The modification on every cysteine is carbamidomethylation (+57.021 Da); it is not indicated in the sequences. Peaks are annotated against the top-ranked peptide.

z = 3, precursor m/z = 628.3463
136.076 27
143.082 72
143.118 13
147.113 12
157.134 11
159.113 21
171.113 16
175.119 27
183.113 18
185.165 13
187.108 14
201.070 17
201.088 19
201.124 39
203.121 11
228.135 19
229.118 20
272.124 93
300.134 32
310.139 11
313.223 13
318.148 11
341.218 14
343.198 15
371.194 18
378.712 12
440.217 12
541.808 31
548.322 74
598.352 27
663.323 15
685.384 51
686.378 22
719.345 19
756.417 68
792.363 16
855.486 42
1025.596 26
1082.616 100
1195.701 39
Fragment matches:
136.076 Imm-Y
143.082 b2
143.118 int(IG-CO)
159.113 int(SV-CO)
171.113 int(IG)
175.119 y1
187.108 int(SV)
201.088 int(AE)
201.124 int(EV-CO)
228.135 int(IGG)
229.118 int(EV)
272.124 b3
318.148 int(VMS)
341.218 int(IGGL)
343.198 y5++
371.194 b4
378.712 y6++
541.808 y10++
548.322 y4
598.352 y11++
685.384 y5
756.417 y6
855.486 y7
1025.596 y9
1082.616 y10
1195.701 y11
Proposed peptide: AAEVMSVIGGLVAHPLYR, 99%
PTMs: none
Error: +1.9 ppm
Explained intensity: 80%
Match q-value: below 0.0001
Stretches of unproven order: M5-V7, G10-L11, P15-Y17

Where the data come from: The protease used was trypsin. Fragmented by HCD.